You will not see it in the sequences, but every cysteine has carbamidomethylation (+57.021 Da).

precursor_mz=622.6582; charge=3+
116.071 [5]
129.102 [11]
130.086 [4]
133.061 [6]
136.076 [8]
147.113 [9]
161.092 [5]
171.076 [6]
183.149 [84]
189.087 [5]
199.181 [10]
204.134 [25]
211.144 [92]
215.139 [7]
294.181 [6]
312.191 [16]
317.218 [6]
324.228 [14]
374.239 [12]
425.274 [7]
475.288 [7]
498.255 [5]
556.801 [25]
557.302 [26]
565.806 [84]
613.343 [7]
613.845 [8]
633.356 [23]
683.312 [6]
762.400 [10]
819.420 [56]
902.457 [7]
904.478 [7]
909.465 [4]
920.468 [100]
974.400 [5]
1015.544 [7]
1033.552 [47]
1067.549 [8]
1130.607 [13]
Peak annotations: 147.113 = y1 +K; 904.478 = y9; 1067.549 = y10 +Y; 189.087 = b2 +ST; 129.102 = y1-H2O; 130.086 = y1-NH3; 171.076 = b2-H2O; 161.092 = a2; 136.076 = imm(Y)
Sequences that fit:
1. STDPATLIYTSGTTGRPK [0.60]
Measured neutral mass: 1864.953 Da

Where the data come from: The study covers Homo sapiens and Mycobacterium tuberculosis H37Rv. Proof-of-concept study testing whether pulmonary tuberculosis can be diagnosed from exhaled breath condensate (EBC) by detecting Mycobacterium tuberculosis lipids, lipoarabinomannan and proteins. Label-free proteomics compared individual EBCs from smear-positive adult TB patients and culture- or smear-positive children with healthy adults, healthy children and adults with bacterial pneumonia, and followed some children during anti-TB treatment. Sample conditions: material: exhaled breath condensate; extract: total protein, trypsin digest. The protein sample was treated with trypsin for digestion. The data come from Q Exactive HF-X.